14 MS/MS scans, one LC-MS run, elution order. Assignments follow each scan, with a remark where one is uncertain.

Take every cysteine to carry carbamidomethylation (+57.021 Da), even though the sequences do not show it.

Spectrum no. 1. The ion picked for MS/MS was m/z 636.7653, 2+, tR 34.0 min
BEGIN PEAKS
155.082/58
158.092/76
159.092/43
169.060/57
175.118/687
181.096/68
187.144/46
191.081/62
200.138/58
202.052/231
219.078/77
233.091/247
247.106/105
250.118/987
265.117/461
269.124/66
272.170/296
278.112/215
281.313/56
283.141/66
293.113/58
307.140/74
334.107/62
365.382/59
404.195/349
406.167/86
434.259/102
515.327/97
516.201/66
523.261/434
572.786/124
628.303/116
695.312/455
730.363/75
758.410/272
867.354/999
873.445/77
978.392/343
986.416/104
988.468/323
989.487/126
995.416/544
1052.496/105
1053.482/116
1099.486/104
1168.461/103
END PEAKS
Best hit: NYQGDGDSNFR, highly likely
Molecular formula: C52H73N17O21 | Precursor mass error: -0.5 ppm | Intensity explained: 52% | Backbone bonds with an ion: 5 of 10 | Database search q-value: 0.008
Peak labels: 867.354 y8, 250.118 a2, 175.118 y1, 995.416 y9, 695.312 y6, 523.261 y4, 978.392 y9-NH3, 278.112 b2, 406.167 b3, 158.092 y1-NH3

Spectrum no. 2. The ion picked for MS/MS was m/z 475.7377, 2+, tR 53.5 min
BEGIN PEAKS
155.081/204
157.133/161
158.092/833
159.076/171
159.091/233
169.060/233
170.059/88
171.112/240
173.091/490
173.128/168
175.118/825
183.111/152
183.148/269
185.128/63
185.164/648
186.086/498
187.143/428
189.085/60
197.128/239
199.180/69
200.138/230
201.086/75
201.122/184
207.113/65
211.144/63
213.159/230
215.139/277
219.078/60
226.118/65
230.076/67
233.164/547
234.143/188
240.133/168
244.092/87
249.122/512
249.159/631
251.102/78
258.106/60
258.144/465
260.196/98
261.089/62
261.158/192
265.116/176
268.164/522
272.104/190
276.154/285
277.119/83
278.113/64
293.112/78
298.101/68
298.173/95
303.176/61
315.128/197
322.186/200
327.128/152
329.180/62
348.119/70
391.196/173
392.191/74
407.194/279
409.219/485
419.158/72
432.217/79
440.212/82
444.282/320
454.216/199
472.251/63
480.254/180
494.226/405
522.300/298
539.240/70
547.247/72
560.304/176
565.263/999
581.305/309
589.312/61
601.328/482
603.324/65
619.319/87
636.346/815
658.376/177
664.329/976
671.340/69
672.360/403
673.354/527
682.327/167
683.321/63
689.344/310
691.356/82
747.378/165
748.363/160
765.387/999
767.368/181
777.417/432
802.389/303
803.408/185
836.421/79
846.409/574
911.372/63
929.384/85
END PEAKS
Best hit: NAENLSFR, almost certain
Molecular formula: C40H63N13O14 | Precursor mass error: -0.9 ppm | Intensity explained: 24% | Backbone bonds with an ion: 7 of 7 | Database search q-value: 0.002
Peak labels: 765.387 y6, 158.092 a2, 175.118 y1, 636.346 y5, 186.086 b2, 409.219 y3, 522.300 y4, 169.060 b2-NH3, 322.186 y2, 315.128 b3, 747.378 y6-H2O, 748.363 y6-NH3, 619.319 y5-NH3, 836.421 y7, 392.191 y3-NH3, 298.101 b3-NH3

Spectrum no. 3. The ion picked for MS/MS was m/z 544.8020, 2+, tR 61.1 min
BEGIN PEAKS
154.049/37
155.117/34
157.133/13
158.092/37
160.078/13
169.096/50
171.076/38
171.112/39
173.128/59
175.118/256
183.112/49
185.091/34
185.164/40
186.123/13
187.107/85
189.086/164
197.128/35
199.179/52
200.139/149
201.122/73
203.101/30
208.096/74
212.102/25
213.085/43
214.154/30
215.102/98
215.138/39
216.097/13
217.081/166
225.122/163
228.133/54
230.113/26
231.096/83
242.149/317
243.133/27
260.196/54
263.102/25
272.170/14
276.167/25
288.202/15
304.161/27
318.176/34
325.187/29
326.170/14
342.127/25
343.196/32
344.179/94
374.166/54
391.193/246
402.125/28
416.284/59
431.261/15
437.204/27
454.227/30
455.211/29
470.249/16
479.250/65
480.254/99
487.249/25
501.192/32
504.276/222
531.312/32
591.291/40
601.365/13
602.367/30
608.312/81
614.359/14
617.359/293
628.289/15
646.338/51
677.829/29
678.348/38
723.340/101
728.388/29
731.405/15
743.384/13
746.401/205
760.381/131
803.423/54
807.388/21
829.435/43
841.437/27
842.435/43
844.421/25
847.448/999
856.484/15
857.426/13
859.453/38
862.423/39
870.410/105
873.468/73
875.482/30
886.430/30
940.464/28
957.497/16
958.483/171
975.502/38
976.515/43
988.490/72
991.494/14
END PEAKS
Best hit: LQTELISER, almost certain
Molecular formula: C46H81N13O17 | Precursor mass error: +1.9 ppm | Intensity explained: 62% | Backbone bonds with an ion: 8 of 8 | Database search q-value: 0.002
Peak labels: 847.448 y7, 242.149 b2, 617.359 y5, 175.118 y1, 391.193 y3, 504.276 y4, 746.401 y6, 958.483 y8-NH3, 217.081 internal-SE, 189.086 internal-SE-CO, 225.122 b2-NH3, 344.179 internal-TEL, 231.096 internal-TE, 201.122 internal-IS, 479.250 y8-H2O^2, 173.128 internal-IS-CO, 374.166 y3-NH3, 183.112 internal-IS-H2O, 829.435 y7-H2O, 213.085 internal-TE-H2O, 215.138 internal-EL-CO, 975.502 y8, 158.092 y1-NH3, 343.196 b3, 214.154 a2, 454.227 b4-H2O, 203.101 internal-TE-CO, 455.211 b4-NH3, 325.187 b3-H2O, 728.388 y6-H2O, 304.161 y2, 243.133 internal-EL, 230.113 internal-QT, 487.249 y4-NH3, 212.102 internal-QT-H2O, 957.497 y8-H2O, 326.170 b3-NH3

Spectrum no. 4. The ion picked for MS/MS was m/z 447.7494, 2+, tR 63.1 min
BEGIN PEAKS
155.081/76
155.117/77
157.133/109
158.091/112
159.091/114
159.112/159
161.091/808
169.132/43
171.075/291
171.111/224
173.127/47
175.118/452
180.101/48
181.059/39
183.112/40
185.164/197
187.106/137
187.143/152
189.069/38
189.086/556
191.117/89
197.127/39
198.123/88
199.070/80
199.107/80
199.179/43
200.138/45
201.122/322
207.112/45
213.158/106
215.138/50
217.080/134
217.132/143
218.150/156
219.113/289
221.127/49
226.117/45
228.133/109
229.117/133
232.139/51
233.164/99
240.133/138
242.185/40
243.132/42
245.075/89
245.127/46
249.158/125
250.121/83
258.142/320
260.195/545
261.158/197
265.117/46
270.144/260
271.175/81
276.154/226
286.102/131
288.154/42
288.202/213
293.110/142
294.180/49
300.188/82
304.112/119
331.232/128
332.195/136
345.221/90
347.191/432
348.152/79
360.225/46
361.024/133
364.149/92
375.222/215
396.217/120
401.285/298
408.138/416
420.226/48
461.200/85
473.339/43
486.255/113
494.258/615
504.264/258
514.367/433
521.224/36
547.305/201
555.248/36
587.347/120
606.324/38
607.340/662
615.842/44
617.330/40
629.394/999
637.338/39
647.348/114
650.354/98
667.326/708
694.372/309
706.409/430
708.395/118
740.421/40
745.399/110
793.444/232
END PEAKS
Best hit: TSVLFAEK, highly likely
Molecular formula: C41H67N9O13 | Precursor mass error: -1.8 ppm | Intensity explained: 31% | Backbone bonds with an ion: 6 of 7 | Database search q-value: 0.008
Peak labels: 161.091 a2, 607.340 y5, 494.258 y4, 189.086 b2, 347.191 y3, 706.409 y6, 258.142 y2-H2O, 171.075 b2-H2O, 270.144 b3-H2O, 793.444 y7, 276.154 y2, 332.195 internal-LFA, 300.188 internal-SVL, 348.152 internal-FAE, 360.225 internal-VLF, 288.154 b3

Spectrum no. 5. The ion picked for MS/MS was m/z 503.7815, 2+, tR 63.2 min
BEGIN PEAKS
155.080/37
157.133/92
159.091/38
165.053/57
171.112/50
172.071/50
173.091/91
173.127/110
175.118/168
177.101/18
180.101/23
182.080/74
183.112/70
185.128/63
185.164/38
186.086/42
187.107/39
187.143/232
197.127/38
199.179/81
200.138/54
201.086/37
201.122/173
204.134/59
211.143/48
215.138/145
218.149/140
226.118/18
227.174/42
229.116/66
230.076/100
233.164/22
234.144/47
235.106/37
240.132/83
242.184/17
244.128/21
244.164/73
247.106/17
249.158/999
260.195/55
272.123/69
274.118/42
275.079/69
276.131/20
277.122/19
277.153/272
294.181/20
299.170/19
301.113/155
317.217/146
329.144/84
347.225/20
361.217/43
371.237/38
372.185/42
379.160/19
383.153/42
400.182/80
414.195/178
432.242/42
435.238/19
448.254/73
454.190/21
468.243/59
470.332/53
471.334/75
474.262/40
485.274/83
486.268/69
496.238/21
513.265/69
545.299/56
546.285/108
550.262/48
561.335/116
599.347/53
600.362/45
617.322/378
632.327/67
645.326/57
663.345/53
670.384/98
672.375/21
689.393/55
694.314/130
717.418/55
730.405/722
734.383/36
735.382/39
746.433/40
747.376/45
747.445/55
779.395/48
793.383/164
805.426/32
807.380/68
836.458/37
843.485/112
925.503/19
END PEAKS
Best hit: YLLANDVAK, almost certain
Molecular formula: C46H75N11O14 | Precursor mass error: -1.0 ppm | Intensity explained: 43% | Backbone bonds with an ion: 7 of 8 | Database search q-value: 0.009
Peak labels: 249.158 a2, 730.405 y7, 617.322 y6, 277.153 b2, 414.195 internal-LAND, 201.122 y2-NH3, 301.113 internal-AND, 317.217 y3, 218.149 y2, 843.485 y8, 546.285 y5, 329.144 internal-NDV, 400.182 internal-ANDV, 200.138 y2-H2O, 432.242 y4, 299.170 internal-LAN

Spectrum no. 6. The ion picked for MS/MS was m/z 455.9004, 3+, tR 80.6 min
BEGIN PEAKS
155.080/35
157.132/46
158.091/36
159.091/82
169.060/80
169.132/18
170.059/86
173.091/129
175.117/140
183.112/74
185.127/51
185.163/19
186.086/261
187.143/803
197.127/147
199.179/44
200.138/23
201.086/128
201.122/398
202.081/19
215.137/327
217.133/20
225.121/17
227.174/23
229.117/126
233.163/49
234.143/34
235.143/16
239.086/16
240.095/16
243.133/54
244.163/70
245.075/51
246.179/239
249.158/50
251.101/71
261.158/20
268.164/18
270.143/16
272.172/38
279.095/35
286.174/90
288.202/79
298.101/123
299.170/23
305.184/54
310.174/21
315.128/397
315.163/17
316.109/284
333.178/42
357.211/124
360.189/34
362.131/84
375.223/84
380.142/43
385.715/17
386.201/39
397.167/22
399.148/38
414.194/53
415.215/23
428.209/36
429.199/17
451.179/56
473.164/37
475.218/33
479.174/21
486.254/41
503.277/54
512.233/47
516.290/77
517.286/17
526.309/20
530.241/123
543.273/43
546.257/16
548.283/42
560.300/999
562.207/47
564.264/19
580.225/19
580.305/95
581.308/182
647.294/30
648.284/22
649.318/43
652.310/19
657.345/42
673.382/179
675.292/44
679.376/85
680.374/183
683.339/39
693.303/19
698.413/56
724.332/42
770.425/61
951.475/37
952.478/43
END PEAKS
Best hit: none found

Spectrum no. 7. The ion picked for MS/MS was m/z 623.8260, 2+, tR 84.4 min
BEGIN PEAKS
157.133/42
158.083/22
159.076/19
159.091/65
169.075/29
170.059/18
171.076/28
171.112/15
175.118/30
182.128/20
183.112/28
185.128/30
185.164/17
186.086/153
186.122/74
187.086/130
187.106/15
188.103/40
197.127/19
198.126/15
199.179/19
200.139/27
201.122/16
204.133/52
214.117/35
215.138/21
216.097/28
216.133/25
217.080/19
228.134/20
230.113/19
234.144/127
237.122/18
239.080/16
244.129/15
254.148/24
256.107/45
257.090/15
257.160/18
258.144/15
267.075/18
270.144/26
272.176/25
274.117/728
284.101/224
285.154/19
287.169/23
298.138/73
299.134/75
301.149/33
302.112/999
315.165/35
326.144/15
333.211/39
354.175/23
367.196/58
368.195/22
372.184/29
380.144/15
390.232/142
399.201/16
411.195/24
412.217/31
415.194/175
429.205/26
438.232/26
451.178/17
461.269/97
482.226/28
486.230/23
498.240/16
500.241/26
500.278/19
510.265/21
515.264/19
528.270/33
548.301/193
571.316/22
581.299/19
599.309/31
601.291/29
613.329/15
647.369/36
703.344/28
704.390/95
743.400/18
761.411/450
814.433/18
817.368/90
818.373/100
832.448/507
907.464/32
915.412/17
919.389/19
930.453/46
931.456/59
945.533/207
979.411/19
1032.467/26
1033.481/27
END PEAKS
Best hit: DWLAGGTAAGISK, highly likely
Molecular formula: C55H87N15O18 | Precursor mass error: +1.7 ppm | Intensity explained: 61% | Backbone bonds with an ion: 6 of 12 | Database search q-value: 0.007
Peak labels: 302.112 b2, 274.117 a2, 832.448 y10, 761.411 y9, 284.101 b2-H2O, 945.533 y11, 415.194 b3, 186.086 internal-AGG, 234.144 y2, 704.390 y8, 159.091 imm W, 157.133 internal-LA-CO, 647.369 y7, 301.149 internal-GTAA, 185.128 internal-LA, 216.097 internal-GGT, 183.112 internal-IS-H2O, 216.133 y2-H2O, 486.230 b4, 230.113 internal-GTA, 159.076 internal-GT, 814.433 y10-H2O, 743.400 y9-H2O, 201.122 internal-IS, 258.144 internal-GIS, 244.129 internal-TAA, 171.112 internal-GI

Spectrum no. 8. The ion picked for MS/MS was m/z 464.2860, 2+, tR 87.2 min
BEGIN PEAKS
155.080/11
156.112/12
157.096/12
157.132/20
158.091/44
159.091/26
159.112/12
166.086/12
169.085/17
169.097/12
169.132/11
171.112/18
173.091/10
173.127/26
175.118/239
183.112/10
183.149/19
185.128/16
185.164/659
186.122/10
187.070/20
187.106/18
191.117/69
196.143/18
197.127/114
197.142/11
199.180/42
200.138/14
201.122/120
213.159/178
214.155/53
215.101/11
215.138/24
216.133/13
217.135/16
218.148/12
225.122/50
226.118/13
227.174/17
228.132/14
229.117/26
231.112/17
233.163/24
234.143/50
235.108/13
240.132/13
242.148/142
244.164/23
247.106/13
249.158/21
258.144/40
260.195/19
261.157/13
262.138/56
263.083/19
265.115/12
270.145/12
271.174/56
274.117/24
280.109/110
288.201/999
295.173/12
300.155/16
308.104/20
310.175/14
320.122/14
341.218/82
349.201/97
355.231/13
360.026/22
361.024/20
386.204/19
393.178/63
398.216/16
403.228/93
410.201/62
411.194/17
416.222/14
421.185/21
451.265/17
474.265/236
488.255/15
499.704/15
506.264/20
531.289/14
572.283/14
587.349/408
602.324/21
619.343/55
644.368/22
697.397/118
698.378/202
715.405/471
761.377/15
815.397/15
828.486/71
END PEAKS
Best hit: not identified

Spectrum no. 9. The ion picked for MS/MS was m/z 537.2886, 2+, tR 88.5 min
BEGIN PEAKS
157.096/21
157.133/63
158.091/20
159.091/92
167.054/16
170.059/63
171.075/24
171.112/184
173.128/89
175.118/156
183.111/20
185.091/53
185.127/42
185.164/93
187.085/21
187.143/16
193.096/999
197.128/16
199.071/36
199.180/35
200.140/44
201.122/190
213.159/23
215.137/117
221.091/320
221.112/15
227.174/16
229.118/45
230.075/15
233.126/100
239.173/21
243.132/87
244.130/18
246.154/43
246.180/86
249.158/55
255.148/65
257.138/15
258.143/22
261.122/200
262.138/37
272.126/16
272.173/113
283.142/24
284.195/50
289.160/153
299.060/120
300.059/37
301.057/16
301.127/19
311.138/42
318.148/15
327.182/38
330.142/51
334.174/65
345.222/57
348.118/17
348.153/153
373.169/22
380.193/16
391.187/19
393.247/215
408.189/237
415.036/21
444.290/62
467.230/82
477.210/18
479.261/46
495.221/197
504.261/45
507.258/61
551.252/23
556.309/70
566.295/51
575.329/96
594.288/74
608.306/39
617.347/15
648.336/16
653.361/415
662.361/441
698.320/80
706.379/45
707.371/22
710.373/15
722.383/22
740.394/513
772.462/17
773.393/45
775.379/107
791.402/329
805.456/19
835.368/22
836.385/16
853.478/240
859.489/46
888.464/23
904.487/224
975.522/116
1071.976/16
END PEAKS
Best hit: GYISPYFVK, highly likely
Molecular formula: C54H76N10O13 | Precursor mass error: +3.1 ppm | Intensity explained: 42% | Backbone bonds with an ion: 6 of 8 | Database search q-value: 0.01
Peak labels: 193.096 a2, 740.394 y6, 653.361 y5, 221.091 b2, 853.478 y7, 408.189 internal-PYF, 393.247 y3, 495.221 internal-SPYF, 348.153 internal-SPY, 246.180 y2, 556.309 y4, 334.174 b3, 507.258 internal-PYFV, 330.142 internal-SPY-H2O, 327.182 y5^2, 722.383 y6-H2O

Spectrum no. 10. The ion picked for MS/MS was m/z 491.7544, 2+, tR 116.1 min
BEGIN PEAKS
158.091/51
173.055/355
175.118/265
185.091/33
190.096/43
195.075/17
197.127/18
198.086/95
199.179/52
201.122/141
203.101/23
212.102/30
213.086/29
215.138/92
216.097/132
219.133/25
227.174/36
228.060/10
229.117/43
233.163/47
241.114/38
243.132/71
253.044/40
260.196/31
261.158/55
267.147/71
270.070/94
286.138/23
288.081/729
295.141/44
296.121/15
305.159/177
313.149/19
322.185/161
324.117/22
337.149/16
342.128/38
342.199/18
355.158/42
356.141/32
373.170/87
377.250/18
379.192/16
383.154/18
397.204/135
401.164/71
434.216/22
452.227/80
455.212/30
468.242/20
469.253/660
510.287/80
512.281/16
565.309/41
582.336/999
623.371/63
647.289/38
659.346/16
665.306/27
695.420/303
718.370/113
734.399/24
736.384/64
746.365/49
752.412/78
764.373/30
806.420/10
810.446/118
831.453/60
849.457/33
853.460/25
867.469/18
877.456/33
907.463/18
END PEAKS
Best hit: DAVDLFFR, about even; or DAVDIFFR, about even
Peak labels, assuming the first: 582.336 y4, 469.253 y3, 175.118 y1, 305.159 y2-NH3, 322.185 y2, 373.170 a4, 452.227 y3-NH3, 401.164 b4, 158.091 y1-NH3, 565.309 y4-NH3, 849.457 y7-H2O, 286.138 b3, 383.154 b4-H2O, 867.469 y7

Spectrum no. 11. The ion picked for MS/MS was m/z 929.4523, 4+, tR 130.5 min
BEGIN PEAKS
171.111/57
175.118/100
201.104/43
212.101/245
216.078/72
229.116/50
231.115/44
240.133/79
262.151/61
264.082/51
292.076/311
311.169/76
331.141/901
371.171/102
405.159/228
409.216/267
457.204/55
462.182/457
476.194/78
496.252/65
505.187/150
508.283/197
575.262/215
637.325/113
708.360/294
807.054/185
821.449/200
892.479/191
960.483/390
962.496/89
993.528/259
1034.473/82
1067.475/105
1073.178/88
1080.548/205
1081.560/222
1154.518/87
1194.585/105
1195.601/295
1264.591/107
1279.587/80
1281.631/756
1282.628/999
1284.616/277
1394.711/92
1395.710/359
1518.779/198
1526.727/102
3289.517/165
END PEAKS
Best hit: not identified

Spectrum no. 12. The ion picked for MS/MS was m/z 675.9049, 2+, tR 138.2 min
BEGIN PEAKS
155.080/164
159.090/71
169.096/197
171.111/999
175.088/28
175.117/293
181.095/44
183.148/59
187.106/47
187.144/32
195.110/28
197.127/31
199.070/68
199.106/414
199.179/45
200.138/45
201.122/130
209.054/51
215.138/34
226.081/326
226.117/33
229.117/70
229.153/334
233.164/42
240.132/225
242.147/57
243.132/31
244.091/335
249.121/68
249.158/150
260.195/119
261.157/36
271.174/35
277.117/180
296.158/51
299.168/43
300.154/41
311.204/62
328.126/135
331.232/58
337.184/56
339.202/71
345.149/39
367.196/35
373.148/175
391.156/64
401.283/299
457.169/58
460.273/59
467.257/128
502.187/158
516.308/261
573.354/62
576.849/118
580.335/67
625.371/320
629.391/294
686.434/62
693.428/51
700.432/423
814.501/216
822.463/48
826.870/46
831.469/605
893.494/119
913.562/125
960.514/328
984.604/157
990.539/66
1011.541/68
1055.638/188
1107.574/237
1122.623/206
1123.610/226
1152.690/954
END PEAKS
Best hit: TPPAAVQILEAIK, almost certain
Molecular formula: C62H107N15O18 | Precursor mass error: +2.5 ppm | Intensity explained: 39% | Backbone bonds with an ion: 11 of 12 | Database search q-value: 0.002
Peak labels: 171.111 a2, 1152.690 y11, 199.106 b2, 625.371 y12^2, 240.132 internal-PAA, 814.501 y7, 1055.638 y10, 984.604 y9, 467.257 internal-PAAVQ, 913.562 y8, 260.195 y2, 576.849 y11^2, 339.202 a4, 686.434 y6, 573.354 y5, 460.273 y4, 331.232 y3, 242.147 internal-AAV, 337.184 internal-PPAA, 296.158 b3, 181.095 b2-H2O, 299.168 internal-AVQ, 367.196 b4

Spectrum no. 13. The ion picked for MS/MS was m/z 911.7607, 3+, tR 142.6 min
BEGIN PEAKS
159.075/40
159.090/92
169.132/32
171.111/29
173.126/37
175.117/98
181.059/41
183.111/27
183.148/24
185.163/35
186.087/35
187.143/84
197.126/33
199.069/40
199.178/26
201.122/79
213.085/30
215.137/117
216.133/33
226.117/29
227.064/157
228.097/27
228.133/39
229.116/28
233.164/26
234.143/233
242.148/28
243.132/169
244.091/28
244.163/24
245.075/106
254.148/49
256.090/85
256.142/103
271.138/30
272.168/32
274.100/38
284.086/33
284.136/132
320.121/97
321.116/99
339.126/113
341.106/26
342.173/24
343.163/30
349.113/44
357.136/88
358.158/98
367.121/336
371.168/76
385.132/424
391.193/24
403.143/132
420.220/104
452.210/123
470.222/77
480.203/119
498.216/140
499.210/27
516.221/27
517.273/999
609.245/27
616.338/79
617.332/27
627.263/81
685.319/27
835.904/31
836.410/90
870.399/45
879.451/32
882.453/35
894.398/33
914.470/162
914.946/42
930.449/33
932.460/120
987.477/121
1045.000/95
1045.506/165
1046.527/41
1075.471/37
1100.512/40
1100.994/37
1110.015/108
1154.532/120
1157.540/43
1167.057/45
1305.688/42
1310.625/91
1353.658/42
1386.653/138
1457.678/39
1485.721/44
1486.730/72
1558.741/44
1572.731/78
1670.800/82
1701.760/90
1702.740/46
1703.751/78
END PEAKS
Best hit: not identified

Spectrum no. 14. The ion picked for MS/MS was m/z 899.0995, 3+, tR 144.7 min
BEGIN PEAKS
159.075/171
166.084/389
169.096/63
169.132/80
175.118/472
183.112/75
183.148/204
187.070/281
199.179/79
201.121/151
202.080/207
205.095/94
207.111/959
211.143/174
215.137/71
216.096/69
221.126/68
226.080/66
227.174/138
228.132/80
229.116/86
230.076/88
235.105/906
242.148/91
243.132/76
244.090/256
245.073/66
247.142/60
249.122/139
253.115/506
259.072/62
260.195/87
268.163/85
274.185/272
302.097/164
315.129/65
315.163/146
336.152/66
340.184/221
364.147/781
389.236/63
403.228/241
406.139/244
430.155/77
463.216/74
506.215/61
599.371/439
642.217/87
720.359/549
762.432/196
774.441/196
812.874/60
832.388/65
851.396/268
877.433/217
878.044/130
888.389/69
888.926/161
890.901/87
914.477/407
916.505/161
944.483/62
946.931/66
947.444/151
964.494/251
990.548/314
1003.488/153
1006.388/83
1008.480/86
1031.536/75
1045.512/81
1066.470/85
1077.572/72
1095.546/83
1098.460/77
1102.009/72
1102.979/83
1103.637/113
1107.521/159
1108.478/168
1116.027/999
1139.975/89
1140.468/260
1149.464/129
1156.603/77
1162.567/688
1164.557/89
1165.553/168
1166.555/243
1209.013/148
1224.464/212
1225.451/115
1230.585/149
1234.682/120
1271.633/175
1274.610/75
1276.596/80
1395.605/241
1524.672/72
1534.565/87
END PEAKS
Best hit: not identified

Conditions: The proteins had been digested by trypsin. Spectra were acquired on Q Exactive.